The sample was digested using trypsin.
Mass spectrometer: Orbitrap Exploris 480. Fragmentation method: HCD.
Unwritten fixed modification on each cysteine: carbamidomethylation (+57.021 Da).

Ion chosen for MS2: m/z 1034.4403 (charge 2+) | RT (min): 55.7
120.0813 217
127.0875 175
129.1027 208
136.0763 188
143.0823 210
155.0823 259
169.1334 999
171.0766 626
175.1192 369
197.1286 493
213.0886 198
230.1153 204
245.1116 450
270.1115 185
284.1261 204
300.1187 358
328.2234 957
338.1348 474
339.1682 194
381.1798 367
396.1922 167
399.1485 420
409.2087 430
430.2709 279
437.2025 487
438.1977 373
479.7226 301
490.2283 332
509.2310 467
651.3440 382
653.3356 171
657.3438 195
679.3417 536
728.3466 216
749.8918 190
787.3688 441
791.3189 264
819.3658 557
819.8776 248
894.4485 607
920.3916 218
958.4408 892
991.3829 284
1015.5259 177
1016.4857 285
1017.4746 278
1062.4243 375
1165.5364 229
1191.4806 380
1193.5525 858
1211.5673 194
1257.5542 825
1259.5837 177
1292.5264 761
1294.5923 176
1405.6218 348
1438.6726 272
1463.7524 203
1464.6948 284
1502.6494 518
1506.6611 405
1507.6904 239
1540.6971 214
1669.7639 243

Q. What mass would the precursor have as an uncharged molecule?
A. Computed: 2066.866 Da. Method: (m/z − 1.00728) × 2.

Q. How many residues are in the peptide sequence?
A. A total of 19 residues.

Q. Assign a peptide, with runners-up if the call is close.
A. PDGEYTLTEAAEGEDGEER (0.99)

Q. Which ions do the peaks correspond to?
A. y1 = 175.1192 | y4 = 490.2283 | y7 = 791.3189 | y9 = 991.3829 | y10 = 1062.4243 | y11 = 1191.4806 | y12 = 1292.5264 | y13 = 1405.6218 | y14 = 1506.6611 | b2 = 213.0886 | b3 = 270.1115 | b4 = 399.1485 | Imm-Y = 136.0763

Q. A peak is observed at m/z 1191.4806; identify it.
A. That peak, m/z 1191.4806, is y11: the last 11 residues (EAAEGEDGEER), charge 1+.

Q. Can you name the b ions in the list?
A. b2, b3 and b4.

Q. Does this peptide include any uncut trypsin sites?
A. No site was missed.